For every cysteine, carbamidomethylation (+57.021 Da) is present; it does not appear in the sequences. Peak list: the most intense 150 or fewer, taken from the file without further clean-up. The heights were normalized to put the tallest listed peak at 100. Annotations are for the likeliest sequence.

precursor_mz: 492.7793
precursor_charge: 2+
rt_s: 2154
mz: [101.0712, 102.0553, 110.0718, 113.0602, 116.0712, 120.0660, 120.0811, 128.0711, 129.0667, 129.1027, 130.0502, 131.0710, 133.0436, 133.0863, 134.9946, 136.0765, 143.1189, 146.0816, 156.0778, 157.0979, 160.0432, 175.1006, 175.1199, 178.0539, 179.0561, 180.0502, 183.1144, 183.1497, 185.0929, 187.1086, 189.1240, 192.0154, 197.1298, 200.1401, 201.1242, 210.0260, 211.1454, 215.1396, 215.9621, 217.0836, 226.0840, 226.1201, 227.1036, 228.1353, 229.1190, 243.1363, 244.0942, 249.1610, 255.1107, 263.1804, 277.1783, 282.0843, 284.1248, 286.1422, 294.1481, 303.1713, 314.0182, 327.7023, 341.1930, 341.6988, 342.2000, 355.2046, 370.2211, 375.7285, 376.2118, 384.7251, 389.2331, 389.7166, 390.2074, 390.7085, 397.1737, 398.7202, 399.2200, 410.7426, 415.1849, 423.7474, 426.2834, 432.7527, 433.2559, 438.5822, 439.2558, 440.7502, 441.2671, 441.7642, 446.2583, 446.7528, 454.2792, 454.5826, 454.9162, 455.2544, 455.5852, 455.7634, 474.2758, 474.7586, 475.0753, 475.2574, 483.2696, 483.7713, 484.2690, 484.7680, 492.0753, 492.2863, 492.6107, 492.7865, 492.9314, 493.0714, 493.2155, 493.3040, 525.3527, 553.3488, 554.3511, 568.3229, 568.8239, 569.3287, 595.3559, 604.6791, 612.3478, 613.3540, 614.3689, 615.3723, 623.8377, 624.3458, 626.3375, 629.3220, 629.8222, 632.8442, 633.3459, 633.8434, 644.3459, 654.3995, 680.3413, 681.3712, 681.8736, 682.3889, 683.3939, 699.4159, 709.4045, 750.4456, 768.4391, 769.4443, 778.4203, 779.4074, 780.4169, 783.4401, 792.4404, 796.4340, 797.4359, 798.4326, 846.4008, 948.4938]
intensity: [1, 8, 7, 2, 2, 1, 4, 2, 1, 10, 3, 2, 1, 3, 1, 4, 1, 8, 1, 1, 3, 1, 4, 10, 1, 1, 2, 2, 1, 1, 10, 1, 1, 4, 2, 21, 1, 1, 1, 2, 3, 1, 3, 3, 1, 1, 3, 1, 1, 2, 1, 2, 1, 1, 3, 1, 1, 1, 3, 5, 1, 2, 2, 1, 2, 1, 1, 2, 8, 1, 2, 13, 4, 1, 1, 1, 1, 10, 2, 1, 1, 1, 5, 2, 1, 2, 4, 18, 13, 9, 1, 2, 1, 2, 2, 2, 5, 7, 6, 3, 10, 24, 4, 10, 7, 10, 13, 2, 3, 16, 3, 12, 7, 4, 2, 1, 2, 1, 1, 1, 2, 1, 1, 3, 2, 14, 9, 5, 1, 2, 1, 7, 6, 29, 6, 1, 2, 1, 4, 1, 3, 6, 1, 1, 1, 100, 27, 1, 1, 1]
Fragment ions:
189.1240: y2
303.1713: y3
185.0929: b2
341.1930: b3
454.2792: b4
553.3488: b5
277.1783: b5(2+)
682.3889: b6
341.6988: b6(2+)
796.4340: b7
398.7202: b7(2+)
286.1422: y3-NH3
415.1849: y4-NH3
783.4401: y7-NH3
440.7502: y8-NH3(2+)
778.4203: b7-H2O
779.4074: b7-NH3
389.7166: b7-H2O(2+)
390.2074: b7-NH3(2+)
446.2583: b8-H2O(2+)
446.7528: b8-NH3(2+)
157.0979: a2
426.2834: a4
525.3527: a5
654.3995: a6
768.4391: a7
483.7713: parent-H2O(2+)
200.1401: int(NL-CO)
201.1242: int(VE-CO)
226.0840: int(EN-H2O)
228.1353: int(NL)
229.1190: int(VE)
244.0942: int(EN)
595.3559: int(PRIVE)
709.4045: int(PRIVEN)
102.0553: immonium E
342.2000: b6(2+) M+1
390.7085: b7-NH3(2+) M+1
399.2200: b7(2+) M+1
484.2690: parent-H2O(2+) M+1
484.7680: parent-H2O(2+) M+2
554.3511: b5 M+1
683.3939: b6 M+1
769.4443: a7 M+1
780.4169: b7-NH3 M+1
797.4359: b7 M+1
798.4326: b7 M+2
Proposed peptide: SPRIVENLG (99%)
Formula: C42H73N13O14
Precursor mass error: +4.1 ppm
Share of listed intensity explained: 45%
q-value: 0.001
Protein: Epidermal growth factor receptor kinase substrate 8-like protein 2 (EPS8L2, Q9H6S3)
Protein's organism: Homo sapiens
Precursor neutral mass: 983.544 Da

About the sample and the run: Sample source (organism): Homo sapiens. Sample conditions: genotype: wild type. Sample preparation did not include digestion with a protease. Mass spectrometer: Orbitrap Exploris 480.